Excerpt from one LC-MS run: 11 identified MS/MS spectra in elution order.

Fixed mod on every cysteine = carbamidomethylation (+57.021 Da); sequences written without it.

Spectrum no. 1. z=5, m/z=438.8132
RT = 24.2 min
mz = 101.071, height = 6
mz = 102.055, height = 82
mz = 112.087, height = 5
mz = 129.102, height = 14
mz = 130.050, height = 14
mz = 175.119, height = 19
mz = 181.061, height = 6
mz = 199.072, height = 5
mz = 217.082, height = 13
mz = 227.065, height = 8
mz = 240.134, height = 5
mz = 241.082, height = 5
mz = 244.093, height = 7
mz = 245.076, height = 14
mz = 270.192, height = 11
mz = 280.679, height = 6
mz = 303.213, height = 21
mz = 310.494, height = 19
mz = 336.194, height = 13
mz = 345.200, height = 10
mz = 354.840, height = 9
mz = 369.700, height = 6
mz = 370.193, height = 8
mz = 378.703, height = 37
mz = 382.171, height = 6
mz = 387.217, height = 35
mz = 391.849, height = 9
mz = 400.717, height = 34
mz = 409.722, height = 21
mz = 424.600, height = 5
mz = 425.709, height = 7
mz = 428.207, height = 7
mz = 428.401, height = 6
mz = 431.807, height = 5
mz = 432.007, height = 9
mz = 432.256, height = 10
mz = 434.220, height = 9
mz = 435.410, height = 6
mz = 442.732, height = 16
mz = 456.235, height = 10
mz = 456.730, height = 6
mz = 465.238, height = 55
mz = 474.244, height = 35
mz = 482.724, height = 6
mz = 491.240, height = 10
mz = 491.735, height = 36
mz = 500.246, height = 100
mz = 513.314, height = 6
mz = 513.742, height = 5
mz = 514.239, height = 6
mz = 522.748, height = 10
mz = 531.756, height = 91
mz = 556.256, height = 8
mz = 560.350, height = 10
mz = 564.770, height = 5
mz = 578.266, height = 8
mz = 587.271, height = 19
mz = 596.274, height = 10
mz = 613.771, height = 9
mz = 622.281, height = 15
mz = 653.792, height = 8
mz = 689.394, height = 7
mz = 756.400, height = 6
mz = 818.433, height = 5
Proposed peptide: RLKDQDQDEDEEEKEKR (confidence 0.99)
Annotated peaks:
* 500.246 = b8++
* 531.756 = y8++
* 102.055 = Imm-E
* 465.238 = y7-H2O++
* 378.703 = b6++
* 491.735 = b8-NH3++
* 474.244 = y7++
* 400.717 = y6-H2O++
* 409.722 = y6++
* 303.213 = y2
* 587.271 = y9-H2O++
* 175.119 = y1
* 442.732 = b7++
* 622.281 = b10++
* 245.076 = int DE
* 217.082 = int DE-CO
* 336.194 = y5-H2O++
* 270.192 = b2
* 491.240 = b8-H2O++
* 596.274 = y9++
* 432.256 = y3
* 560.350 = y4
* 345.200 = y5++
* 522.748 = y8-H2O++
* 354.840 = y8+++
* 613.771 = b10-NH3++
* 434.220 = b7-NH3++
* 370.193 = b6-NH3++
* 227.065 = int DE-H2O
* 653.792 = y10++
* 556.256 = b9-NH3++
* 244.093 = int DQ
* 689.394 = y5
* 101.071 = Imm-Q
* 435.410 = precursor-NH3^5
* 369.700 = b6-H2O++
* 756.400 = b6
* 513.314 = b4
* 280.679 = y4++
* 818.433 = y6
* 112.087 = Imm-R-NH3
* 564.770 = b9++

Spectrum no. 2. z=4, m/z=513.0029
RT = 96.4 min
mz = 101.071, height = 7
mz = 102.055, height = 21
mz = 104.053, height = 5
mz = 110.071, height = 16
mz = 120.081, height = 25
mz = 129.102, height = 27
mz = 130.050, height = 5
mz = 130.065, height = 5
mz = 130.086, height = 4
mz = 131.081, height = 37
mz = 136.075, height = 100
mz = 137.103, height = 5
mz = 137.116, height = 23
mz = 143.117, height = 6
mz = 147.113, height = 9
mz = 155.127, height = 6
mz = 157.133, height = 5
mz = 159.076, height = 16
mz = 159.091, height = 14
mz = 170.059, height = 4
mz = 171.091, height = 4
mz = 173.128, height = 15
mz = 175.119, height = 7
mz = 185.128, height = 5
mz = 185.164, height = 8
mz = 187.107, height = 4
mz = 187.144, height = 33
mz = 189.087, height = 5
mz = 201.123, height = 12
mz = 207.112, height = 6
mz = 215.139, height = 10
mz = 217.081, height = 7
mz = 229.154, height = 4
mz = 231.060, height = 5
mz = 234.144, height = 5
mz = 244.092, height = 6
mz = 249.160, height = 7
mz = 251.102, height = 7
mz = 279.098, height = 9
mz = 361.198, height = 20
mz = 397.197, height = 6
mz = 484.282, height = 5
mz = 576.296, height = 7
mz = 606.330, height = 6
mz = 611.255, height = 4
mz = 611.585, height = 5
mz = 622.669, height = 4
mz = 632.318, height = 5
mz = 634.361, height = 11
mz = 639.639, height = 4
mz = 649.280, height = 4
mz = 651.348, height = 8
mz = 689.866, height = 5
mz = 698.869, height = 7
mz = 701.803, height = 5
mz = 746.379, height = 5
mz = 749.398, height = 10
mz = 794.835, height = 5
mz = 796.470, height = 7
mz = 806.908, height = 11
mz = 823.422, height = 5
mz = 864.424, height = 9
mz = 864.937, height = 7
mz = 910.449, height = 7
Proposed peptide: SAYDDTEN[Deamidated]DLKGAAIHISK (confidence 0.99)
Annotated peaks:
* 136.075 = Imm-Y
* 131.081 = a2
* 129.102 = y1-H2O
* 102.055 = Imm-E
* 159.076 = b2
* 110.071 = Imm-H
* 634.361 = y12++
* 806.908 = y15++
* 749.398 = y14++
* 147.113 = y1
* 864.424 = y16++
* 698.869 = y13++
* 796.470 = y8
* 234.144 = y2
* 689.866 = y13-H2O++
* 484.282 = y4
* 130.086 = y1-NH3

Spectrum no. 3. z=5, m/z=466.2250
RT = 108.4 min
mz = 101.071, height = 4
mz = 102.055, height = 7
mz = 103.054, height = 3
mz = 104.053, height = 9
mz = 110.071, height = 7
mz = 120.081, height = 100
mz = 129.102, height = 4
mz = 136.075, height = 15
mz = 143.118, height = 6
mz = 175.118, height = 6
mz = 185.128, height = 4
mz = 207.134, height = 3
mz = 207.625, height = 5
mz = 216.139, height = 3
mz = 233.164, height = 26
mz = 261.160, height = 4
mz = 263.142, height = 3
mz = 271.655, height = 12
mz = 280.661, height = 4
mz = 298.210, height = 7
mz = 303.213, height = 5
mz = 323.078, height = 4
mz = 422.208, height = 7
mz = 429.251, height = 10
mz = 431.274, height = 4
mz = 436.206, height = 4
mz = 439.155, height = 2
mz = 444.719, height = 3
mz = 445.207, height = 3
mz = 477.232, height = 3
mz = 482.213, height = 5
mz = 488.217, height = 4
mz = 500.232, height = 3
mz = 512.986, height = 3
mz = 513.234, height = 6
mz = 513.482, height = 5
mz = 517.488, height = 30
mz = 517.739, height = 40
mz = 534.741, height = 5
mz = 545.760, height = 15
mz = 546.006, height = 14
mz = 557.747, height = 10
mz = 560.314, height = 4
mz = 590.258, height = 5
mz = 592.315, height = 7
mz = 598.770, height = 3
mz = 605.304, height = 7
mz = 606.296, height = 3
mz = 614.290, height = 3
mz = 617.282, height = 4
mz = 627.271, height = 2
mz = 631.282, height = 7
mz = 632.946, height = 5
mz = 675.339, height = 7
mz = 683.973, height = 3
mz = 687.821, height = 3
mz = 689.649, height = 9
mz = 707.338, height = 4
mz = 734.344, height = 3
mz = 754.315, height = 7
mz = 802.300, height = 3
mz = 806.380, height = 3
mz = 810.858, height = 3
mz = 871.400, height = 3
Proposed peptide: FLGLYRDEHQDFMDEQKR (confidence 0.99)
Annotated peaks:
* 120.081 = Imm-F
* 233.164 = a2
* 136.075 = Imm-Y
* 271.655 = y4-H2O++
* 689.649 = y16+++
* 104.053 = Imm-M
* 675.339 = y5
* 110.071 = Imm-H
* 102.055 = Imm-E
* 175.118 = y1
* 590.258 = y9-NH3++
* 632.946 = b15+++
* 303.213 = y2
* 534.741 = y8++
* 207.625 = y3-NH3++
* 560.314 = y4
* 488.217 = y11+++
* 261.160 = b2
* 101.071 = Imm-Q
* 280.661 = y4++
* 216.139 = y3++
* 687.821 = b11++
* 445.207 = y10+++
* 598.770 = y9++
* 806.380 = y6
* 477.232 = y7++

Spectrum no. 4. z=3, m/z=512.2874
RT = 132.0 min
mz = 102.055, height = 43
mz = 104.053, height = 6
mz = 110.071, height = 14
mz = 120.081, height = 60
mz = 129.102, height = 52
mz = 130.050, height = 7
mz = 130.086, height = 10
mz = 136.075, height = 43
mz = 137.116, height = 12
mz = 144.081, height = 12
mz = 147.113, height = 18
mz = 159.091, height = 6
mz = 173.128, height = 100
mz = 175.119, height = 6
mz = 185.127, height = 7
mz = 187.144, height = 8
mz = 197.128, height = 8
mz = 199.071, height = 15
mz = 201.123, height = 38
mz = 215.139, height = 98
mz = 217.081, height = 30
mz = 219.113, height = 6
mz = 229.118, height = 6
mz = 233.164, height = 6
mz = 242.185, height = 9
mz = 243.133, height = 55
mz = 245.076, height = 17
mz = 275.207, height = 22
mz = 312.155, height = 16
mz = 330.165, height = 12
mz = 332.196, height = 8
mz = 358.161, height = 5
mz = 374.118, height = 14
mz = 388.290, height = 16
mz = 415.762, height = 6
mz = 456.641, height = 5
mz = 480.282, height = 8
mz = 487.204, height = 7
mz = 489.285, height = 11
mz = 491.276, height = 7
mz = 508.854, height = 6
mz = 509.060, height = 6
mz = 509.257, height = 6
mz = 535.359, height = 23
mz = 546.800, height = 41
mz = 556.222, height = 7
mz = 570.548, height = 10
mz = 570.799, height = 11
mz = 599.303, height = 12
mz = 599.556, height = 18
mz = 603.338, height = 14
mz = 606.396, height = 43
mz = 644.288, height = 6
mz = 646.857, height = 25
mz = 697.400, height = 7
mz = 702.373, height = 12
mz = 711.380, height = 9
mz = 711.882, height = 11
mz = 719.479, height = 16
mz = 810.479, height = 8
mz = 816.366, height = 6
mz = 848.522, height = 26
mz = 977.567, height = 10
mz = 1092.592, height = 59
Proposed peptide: IESLN[Deamidated]EEIAFLKK (confidence 0.99)
Annotated peaks:
* 173.128 = int SL-CO
* 215.139 = a2
* 120.081 = Imm-F
* 1092.592 = y9
* 243.133 = b2
* 129.102 = y1-H2O
* 606.396 = y5
* 102.055 = Imm-E
* 546.800 = y9++
* 201.123 = int SL
* 217.081 = int ES
* 848.522 = y7
* 646.857 = y11++
* 535.359 = y4
* 275.207 = y2
* 147.113 = y1
* 245.076 = int N[Deamidated]E
* 719.479 = y6
* 312.155 = b3-H2O
* 388.290 = y3
* 199.071 = int ES-H2O
* 374.118 = int N[Deamidated]EE
* 603.338 = y10++
* 702.373 = y12-H2O++
* 330.165 = b3
* 711.882 = y12++ M+1
* 489.285 = y8++
* 130.086 = y1-NH3
* 977.567 = y8
* 711.380 = y12++
* 242.185 = int LK
* 480.282 = y8-H2O++
* 332.196 = int IAF
* 185.127 = int IA
* 487.204 = int LN[Deamidated]EE
* 229.118 = int LN[Deamidated]
* 219.113 = int AF
* 816.366 = b7
* 415.762 = y7-H2O++
* 358.161 = int LN[Deamidated]E

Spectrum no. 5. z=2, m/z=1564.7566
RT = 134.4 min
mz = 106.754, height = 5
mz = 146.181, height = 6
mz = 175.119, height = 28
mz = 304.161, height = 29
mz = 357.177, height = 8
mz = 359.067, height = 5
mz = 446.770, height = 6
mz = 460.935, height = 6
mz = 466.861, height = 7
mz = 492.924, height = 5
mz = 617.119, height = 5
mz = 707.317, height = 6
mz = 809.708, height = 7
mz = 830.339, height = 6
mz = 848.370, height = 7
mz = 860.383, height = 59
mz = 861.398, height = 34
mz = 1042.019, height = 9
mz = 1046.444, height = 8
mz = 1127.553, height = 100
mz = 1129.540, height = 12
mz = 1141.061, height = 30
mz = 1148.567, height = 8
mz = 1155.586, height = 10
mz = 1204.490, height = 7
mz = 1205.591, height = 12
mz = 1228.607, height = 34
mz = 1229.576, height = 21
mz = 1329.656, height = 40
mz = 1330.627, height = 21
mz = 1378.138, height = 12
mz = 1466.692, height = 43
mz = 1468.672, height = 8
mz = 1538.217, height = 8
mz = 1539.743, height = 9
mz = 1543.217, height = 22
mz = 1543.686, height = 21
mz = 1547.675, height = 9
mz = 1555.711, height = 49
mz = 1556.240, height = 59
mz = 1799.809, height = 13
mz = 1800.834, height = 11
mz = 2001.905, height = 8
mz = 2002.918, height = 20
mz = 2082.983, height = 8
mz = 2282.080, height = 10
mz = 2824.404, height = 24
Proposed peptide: SSTVTGGEEPTPSVAYVHTTPGLPSGWEER (confidence 0.90)
Annotated peaks:
* 1127.553 = y10
* 860.383 = y7
* 1556.240 = precursor-NH3++
* 1555.711 = precursor-H2O++
* 1466.692 = y13
* 1329.656 = y12
* 1228.607 = y11
* 1141.061 = y21++
* 304.161 = y2
* 175.119 = y1
* 1799.809 = b18
* 1205.591 = y22++
* 1042.019 = y19++
* 1046.444 = b11
* 1468.672 = b29-H2O++
* 2001.905 = b20
* 2082.983 = y19
* 357.177 = b4-H2O
* 848.370 = b9
* 830.339 = b9-H2O

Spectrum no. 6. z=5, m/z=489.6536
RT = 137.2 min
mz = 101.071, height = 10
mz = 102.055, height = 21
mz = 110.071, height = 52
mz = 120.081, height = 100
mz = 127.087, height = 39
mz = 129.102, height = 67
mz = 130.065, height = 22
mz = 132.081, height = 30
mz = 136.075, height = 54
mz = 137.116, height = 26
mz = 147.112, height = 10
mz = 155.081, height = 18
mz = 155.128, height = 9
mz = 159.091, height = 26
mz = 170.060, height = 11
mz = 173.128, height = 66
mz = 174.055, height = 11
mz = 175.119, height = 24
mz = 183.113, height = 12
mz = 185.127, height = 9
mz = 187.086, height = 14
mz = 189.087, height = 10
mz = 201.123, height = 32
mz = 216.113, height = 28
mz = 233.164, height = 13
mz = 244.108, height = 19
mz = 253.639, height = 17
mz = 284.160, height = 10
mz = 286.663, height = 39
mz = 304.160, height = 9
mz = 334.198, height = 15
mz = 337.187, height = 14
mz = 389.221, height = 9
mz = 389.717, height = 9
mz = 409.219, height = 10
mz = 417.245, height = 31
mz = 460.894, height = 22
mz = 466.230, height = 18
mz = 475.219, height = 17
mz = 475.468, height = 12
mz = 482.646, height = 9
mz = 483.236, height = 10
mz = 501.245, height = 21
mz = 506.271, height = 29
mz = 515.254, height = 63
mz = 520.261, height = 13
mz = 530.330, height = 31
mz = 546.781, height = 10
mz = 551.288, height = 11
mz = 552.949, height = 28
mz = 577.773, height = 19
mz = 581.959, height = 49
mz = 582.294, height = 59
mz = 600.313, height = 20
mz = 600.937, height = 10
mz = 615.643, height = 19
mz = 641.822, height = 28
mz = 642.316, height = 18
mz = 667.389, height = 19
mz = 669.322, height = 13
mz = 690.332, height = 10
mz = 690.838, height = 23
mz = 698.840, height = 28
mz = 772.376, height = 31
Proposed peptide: GWKEVTSLFNKDDEQHLLER (confidence 0.99)
Annotated peaks:
* 120.081 = Imm-F
* 173.128 = int VT-CO
* 515.254 = y12+++
* 582.294 = y14+++ M+1
* 110.071 = Imm-H
* 581.959 = y14+++
* 201.123 = int VT
* 530.330 = y4
* 772.376 = y12++
* 417.245 = y3
* 641.822 = y10++
* 552.949 = y13+++
* 216.113 = a2
* 698.840 = y11++
* 159.091 = Imm-W
* 175.119 = y1
* 102.055 = Imm-E
* 501.245 = b4
* 600.313 = b5
* 667.389 = y5
* 577.773 = y9++
* 615.643 = y15+++
* 244.108 = b2
* 466.230 = y11+++
* 334.198 = y5++
* 520.261 = y8++
* 183.113 = int VT-H2O
* 483.236 = b4-H2O
* 690.332 = y11-NH3++
* 189.087 = int TS
* 101.071 = Imm-Q
* 304.160 = y2
* 389.717 = y6-NH3++
* 389.221 = y6-H2O++

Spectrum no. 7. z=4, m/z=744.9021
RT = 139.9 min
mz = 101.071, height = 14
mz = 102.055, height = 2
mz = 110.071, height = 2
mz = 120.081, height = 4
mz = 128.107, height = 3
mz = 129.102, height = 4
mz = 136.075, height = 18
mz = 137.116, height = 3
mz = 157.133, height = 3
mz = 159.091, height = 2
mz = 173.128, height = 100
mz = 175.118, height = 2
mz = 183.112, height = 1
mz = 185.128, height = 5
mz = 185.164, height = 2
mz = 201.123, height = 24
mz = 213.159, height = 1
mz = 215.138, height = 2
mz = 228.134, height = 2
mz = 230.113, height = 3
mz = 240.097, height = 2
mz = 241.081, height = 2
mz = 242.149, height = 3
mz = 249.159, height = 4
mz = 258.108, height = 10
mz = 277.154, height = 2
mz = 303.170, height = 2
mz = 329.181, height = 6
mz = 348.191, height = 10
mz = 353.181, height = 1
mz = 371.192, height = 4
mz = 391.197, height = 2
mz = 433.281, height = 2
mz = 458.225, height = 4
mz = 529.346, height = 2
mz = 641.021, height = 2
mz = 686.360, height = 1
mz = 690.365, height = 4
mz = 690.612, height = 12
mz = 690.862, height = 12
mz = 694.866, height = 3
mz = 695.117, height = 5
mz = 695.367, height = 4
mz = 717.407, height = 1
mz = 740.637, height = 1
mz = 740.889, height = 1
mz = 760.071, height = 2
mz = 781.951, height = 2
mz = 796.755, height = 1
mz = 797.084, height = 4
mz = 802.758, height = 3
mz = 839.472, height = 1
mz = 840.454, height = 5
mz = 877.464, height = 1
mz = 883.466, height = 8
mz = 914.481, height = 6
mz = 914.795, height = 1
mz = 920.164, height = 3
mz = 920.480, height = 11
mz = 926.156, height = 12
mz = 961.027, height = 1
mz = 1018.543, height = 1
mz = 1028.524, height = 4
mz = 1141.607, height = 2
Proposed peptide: SIQEIQELDKDDESLRKYKEALLGR (confidence 0.90)
Annotated peaks:
* 173.128 = a2
* 201.123 = b2
* 136.075 = Imm-Y
* 101.071 = Imm-Q
* 926.156 = y23+++
* 258.108 = int QE
* 883.466 = y22+++
* 329.181 = b3
* 185.128 = int AL
* 840.454 = y21+++
* 695.117 = y23++++ M+1
* 458.225 = b4
* 695.367 = y23++++ M+2
* 371.192 = int IQE
* 694.866 = y23++++
* 242.149 = int IQ
* 230.113 = int QE-CO
* 802.758 = y20+++
* 157.133 = int AL-CO
* 240.097 = int QE-H2O
* 175.118 = y1
* 529.346 = y5
* 102.055 = Imm-E
* 781.951 = y13++
* 760.071 = y19+++
* 641.021 = y16+++
* 353.181 = int IQE-H2O
* 1018.543 = y17++
* 961.027 = y16++
* 839.472 = y14++
* 183.112 = b2-H2O
* 740.889 = precursor-NH3++++ M+1
* 740.637 = precursor-NH3++++

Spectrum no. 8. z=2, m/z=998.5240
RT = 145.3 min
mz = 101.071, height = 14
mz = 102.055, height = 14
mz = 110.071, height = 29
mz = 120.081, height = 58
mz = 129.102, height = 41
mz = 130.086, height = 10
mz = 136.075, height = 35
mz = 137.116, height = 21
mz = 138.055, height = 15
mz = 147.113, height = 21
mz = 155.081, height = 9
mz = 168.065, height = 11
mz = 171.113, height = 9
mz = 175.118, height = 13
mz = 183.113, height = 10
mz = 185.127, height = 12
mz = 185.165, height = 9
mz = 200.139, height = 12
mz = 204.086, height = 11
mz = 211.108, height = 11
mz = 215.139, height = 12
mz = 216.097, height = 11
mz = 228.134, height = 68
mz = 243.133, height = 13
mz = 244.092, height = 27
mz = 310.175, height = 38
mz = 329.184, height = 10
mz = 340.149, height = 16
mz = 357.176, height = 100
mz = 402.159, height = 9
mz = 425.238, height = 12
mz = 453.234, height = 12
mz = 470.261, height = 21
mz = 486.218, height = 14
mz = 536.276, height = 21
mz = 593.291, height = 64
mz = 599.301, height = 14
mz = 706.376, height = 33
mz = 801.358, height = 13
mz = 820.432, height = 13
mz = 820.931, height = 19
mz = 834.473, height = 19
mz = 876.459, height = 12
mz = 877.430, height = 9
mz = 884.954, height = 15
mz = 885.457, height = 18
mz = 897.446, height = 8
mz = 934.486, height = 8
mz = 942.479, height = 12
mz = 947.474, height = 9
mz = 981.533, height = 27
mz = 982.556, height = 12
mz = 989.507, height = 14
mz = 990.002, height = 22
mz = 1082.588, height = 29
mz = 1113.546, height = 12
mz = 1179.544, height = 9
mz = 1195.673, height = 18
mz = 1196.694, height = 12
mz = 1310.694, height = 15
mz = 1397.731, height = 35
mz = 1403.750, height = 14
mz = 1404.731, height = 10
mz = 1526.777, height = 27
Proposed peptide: LNELESDLTFKIGPEYK (confidence 0.99)
Annotated peaks:
* 357.176 = b3
* 228.134 = b2
* 593.291 = y5
* 120.081 = Imm-F
* 129.102 = y1-H2O
* 310.175 = y2
* 1397.731 = y12
* 136.075 = Imm-Y
* 706.376 = y6
* 1082.588 = y9
* 244.092 = int NE
* 981.533 = y8
* 1526.777 = y13
* 990.002 = precursor-NH3++
* 536.276 = y4
* 147.113 = y1
* 470.261 = b4
* 834.473 = y7
* 820.931 = y14++ M+1
* 885.457 = y15++ M+1
* 1195.673 = y10
* 340.149 = b3-NH3
* 884.954 = y15++
* 1310.694 = y11
* 486.218 = int NELE
* 989.507 = precursor-H2O++
* 102.055 = Imm-E
* 1403.750 = b12
* 599.301 = b5
* 243.133 = int EL
* 801.358 = b7
* 820.432 = y14++
* 215.139 = int LT
* 200.139 = a2
* 453.234 = b4-NH3
* 211.108 = b2-NH3
* 216.097 = int NE-CO
* 130.086 = y1-NH3
* 329.184 = a3
* 155.081 = int GP
* 171.113 = int IG

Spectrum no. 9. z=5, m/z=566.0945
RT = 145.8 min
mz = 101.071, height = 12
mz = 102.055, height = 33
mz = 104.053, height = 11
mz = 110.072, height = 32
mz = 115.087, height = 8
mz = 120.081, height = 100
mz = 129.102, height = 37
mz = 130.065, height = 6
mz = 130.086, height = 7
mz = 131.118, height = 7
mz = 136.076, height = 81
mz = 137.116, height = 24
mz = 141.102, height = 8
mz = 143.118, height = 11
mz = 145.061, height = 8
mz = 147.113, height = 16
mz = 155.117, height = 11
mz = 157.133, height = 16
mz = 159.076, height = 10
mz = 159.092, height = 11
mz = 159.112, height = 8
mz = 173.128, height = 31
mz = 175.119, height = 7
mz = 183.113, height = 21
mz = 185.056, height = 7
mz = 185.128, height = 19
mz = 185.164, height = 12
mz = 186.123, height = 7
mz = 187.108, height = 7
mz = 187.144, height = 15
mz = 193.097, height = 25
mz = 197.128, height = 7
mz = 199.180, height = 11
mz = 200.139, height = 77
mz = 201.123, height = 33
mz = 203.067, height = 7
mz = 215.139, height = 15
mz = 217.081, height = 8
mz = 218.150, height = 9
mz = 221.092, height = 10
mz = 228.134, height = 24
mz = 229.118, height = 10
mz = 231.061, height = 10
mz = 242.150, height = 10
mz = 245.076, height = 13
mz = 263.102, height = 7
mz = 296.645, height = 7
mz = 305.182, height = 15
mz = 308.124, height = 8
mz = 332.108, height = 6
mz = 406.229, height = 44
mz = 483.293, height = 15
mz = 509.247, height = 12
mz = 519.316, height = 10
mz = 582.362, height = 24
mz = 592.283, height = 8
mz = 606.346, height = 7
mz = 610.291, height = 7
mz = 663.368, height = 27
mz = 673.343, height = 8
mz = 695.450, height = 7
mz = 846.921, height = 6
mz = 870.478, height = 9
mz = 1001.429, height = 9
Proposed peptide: NLDDTIDDEKLRKEFSPFGSITSAK (confidence 0.90)
Annotated peaks:
* 120.081 = Imm-F
* 200.139 = a2
* 406.229 = y4
* 129.102 = y1-H2O
* 102.055 = Imm-E
* 201.123 = y2-NH3
* 663.368 = y7
* 228.134 = b2
* 147.113 = y1
* 305.182 = y3
* 519.316 = y5
* 218.150 = y2
* 606.346 = y6
* 130.086 = y1-NH3
* 332.108 = int DDT

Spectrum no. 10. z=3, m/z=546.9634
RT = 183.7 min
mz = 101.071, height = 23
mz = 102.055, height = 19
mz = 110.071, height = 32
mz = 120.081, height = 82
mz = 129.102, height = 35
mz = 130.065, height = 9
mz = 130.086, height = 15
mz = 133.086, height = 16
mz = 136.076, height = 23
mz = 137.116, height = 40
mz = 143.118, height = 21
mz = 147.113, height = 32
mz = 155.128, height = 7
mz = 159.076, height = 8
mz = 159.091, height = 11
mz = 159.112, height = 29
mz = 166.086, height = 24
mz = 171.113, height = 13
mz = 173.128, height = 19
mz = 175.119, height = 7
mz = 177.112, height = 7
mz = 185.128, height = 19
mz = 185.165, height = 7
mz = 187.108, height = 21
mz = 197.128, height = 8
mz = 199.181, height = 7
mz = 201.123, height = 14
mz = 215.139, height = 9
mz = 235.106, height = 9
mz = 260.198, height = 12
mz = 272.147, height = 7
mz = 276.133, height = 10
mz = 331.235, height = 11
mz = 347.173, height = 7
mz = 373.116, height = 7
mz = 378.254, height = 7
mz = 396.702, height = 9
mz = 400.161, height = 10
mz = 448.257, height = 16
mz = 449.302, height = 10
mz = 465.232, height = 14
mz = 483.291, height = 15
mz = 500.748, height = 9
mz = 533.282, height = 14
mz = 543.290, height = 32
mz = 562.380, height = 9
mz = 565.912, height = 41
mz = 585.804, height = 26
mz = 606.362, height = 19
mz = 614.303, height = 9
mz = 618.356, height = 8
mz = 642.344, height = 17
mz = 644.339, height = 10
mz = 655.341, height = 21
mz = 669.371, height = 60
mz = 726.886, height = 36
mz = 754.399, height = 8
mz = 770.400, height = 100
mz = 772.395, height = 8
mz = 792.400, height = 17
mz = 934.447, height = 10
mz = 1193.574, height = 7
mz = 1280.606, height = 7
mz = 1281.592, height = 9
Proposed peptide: VSDFREWIFQAIK (confidence 0.99)
Annotated peaks:
* 770.400 = y12++
* 120.081 = Imm-F
* 669.371 = y10++
* 726.886 = y11++
* 129.102 = y1-H2O
* 147.113 = y1
* 159.112 = a2
* 101.071 = Imm-Q
* 187.108 = b2
* 606.362 = y5
* 102.055 = Imm-E
* 130.086 = y1-NH3
* 260.198 = y2
* 159.091 = Imm-W
* 331.235 = y3
* 347.173 = int FQA

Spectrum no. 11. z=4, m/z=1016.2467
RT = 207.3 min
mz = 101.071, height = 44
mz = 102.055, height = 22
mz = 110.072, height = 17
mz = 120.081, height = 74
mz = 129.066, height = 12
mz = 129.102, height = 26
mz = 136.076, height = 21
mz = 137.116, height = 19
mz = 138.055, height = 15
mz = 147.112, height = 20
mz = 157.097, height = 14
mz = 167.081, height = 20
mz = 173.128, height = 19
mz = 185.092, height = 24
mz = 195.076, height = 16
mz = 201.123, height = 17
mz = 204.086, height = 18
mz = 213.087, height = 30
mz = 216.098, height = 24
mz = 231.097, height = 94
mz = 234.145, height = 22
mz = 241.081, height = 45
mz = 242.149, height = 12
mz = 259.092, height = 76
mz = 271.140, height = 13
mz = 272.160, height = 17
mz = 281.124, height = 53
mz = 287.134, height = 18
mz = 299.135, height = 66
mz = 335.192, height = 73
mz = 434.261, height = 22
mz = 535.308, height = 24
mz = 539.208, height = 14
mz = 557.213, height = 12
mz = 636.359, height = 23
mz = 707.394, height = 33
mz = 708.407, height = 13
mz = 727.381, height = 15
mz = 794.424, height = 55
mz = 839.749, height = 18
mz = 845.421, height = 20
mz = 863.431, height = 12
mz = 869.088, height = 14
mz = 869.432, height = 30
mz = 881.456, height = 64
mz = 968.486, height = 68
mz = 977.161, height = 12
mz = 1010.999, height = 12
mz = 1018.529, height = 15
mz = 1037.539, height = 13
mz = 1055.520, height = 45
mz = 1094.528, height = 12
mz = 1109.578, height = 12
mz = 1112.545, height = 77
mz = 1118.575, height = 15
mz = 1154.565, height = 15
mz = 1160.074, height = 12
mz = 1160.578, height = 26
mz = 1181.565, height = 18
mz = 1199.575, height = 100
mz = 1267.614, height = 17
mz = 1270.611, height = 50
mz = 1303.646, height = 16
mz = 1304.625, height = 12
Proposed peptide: EEPSNPFLAFVEKVEHSPFSSFASQASGSSSSATTVTSK (confidence 0.90)
Annotated peaks:
* 1199.575 = y13
* 231.097 = a2
* 1112.545 = y12
* 259.092 = b2
* 120.081 = Imm-F
* 335.192 = y3
* 968.486 = y10
* 299.135 = int PSN
* 881.456 = y9
* 794.424 = y8
* 281.124 = int PSN-H2O
* 1270.611 = y14
* 1055.520 = y11
* 241.081 = b2-H2O
* 101.071 = Imm-Q
* 707.394 = y7
* 129.102 = y1-H2O
* 216.098 = int SQ
* 185.092 = int PS
* 535.308 = y5
* 636.359 = y6
* 102.055 = a1
* 234.145 = y2
* 434.261 = y4
* 167.081 = int PS-H2O
* 147.112 = y1
* 173.128 = int TV-CO
* 1181.565 = y13-H2O
* 287.134 = int ASQ
* 110.072 = Imm-H
* 201.123 = int TV
* 539.208 = b5-H2O
* 157.097 = int PS-CO
* 1094.528 = y12-H2O

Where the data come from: The biological source of the sample is Homo sapiens. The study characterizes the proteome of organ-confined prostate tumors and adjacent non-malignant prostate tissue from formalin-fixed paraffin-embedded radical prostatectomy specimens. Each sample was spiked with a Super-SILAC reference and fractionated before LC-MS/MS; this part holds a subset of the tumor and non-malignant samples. Conditions of this sample: material: prostate tissue (FFPE radical prostatectomy); extract: whole cell protein extract, SAX fractionated; method: Super-SILAC spike-in reference, Q Exactive. Proteins were digested with trypsin. The experiment used HCD for fragmentation.